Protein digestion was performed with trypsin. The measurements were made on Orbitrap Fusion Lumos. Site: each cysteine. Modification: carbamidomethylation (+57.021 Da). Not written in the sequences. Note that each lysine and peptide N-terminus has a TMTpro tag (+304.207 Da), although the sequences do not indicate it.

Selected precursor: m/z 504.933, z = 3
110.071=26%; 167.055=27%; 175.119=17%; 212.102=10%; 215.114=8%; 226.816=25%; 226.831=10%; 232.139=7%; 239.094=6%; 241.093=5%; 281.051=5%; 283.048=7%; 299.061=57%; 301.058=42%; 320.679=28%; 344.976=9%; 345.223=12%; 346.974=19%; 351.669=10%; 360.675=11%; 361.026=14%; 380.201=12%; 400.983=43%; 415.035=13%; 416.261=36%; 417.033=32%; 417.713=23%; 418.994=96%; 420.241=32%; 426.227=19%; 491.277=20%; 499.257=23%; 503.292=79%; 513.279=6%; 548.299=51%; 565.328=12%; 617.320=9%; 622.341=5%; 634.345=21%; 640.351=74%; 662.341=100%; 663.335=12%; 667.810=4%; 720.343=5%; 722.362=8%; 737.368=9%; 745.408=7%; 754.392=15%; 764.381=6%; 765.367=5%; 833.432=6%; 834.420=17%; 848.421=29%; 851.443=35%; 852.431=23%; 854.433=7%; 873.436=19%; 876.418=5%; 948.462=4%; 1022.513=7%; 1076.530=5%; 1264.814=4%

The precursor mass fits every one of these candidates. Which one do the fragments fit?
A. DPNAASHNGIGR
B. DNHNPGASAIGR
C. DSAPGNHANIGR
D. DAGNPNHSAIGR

The peptide is DAGNPNHSAIGR (D).

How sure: confident, 99%
What each peak is: 662.34 (b4), 503.29 (y5), 640.35 (y6), 548.30 (b3), 416.26 (y4), 851.44 (y8), 420.24 (b1), 320.68 (y6^2+), 110.07 (imm H), 417.71 (y8-NH3^2+), 499.26 (prec-NH3^3+), 634.35 (a4), 491.28 (b2), 873.44 (b6), 426.23 (y8^2+), 834.42 (y8-NH3), 175.12 (y1), 754.39 (y7), 345.22 (y3), 212.10 (internal NP), 737.37 (y7-NH3), 215.11 (y2-NH3), 1022.51 (y10), 232.14 (y2), 833.43 (y8-H2O), 622.34 (y6-H2O), 1076.53 (y11-NH3), 948.46 (y9-NH3)